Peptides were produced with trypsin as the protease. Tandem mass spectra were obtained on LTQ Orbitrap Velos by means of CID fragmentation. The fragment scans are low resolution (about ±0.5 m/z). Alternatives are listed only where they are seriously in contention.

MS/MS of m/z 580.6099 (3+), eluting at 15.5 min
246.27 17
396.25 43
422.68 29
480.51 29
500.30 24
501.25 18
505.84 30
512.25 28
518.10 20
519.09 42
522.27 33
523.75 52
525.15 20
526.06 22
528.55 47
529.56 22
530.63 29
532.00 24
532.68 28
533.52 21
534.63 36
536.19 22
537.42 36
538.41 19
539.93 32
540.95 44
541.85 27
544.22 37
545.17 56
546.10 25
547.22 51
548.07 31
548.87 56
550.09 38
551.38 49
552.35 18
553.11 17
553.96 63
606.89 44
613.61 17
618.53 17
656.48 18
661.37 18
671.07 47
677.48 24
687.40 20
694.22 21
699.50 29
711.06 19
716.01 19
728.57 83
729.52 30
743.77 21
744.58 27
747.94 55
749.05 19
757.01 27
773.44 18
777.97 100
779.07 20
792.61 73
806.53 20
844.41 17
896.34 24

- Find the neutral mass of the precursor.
  In daltons, 1738.808, from (m/z − 1.00728) × 3.

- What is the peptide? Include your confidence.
  GQVDKGPVDAC[Carbamidomethyl]THEAR
Chance of being right: 99%

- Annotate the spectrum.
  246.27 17 y2
396.25 43 ?
422.68 29 ?
480.51 29 ?
500.30 24 ?
501.25 18 ?
505.84 30 ?
512.25 28 y4
518.10 20 ?
519.09 42 y14(3+)
522.27 33 ?
523.75 52 ?
525.15 20 ?
526.06 22 ?
528.55 47 ?
529.56 22 ?
530.63 29 ?
532.00 24 ?
532.68 28 ?
533.52 21 ?
534.63 36 ?
536.19 22 ?
537.42 36 ?
538.41 19 ?
539.93 32 ?
540.95 44 ?
541.85 27 ?
544.22 37 ?
545.17 56 ?
546.10 25 ?
547.22 51 ?
548.07 31 ?
548.87 56 ?
550.09 38 ?
551.38 49 ?
552.35 18 ?
553.11 17 ?
553.96 63 ?
606.89 44 y11(2+)
613.61 17 ?
618.53 17 ?
656.48 18 ?
661.37 18 ?
671.07 47 y12(2+)
677.48 24 ?
687.40 20 ?
694.22 21 ?
699.50 29 ?
711.06 19 ?
716.01 19 ?
728.57 83 y13(2+)
729.52 30 ?
743.77 21 ?
744.58 27 ?
747.94 55 b14(2+)
749.05 19 ?
757.01 27 ?
773.44 18 y6
777.97 100 y14(2+)
779.07 20 ?
792.61 73 ?
806.53 20 ?
844.41 17 y7
896.34 24 b9